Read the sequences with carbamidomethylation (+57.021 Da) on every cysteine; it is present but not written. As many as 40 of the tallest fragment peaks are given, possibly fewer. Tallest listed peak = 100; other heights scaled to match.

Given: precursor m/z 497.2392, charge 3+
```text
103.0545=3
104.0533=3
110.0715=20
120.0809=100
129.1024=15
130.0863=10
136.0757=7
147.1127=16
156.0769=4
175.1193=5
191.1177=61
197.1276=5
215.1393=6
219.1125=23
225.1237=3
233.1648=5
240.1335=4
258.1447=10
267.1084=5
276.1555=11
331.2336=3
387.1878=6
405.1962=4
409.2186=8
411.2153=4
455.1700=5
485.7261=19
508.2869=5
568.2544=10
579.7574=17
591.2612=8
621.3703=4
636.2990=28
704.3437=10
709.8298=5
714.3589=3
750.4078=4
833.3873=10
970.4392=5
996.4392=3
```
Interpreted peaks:
y1+ 147.1127
y2+ 276.1555
y3+ 405.1962
y5+ 591.2612
y6+ 704.3437
y7+ 833.3873
y8+ 970.4392
y8++ 485.7261
y10++ 579.7574
y11++ 636.2990
y12++ 709.8298
b2+ 219.1125
y1-H2O+ 129.1024
y1-NH3+ 130.0863
y2-H2O+ 258.1447
y3-H2O+ 387.1878
a2+ 191.1177
internal-HE 267.1084
internal-GMHE 455.1700
imm. M 104.0533
imm. H 110.0715
imm. F 120.0809
Peptide candidates:
* AFLGMHEIADEEK (99%)
Mods: none; Molecular formula: C65H100N16O22S; Matched intensity: 82%; Cleavages seen: 10 of 12; Protein match: Proteasome adapter and scaffold protein ECM29 (ECPAS, Q5VYK3); Position in protein: 1485-1497; Organism: Homo sapiens; Order taken from the database: G4-M5, A9-D10

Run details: The origin of the sample is Homo sapiens. Sample details: material: peripheral blood mononuclear cell nuclear extract; treatment: none (nuclear proteome); extract: nuclear extract, FASP digest; method: label-free, SAX fractionation; fraction: SAX pH 4. Fragmentation method: HCD.